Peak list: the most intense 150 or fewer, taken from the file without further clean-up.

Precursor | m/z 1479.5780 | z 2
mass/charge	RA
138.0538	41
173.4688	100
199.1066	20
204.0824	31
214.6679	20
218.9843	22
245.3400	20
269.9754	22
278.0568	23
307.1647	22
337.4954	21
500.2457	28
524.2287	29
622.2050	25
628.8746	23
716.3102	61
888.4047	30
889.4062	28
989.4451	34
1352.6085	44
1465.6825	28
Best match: no reliable match
Measured neutral mass: 2957.141 Da

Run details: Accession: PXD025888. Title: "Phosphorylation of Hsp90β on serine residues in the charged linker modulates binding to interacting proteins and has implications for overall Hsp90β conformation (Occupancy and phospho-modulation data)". The sample comes from Homo sapiens. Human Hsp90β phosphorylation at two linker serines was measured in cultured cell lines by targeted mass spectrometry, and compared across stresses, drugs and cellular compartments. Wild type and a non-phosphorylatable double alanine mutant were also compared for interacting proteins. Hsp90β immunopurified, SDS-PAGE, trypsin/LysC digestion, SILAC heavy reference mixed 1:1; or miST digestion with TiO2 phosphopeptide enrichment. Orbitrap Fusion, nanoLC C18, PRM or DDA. The mass spectrometer used for acquisition was Orbitrap Fusion.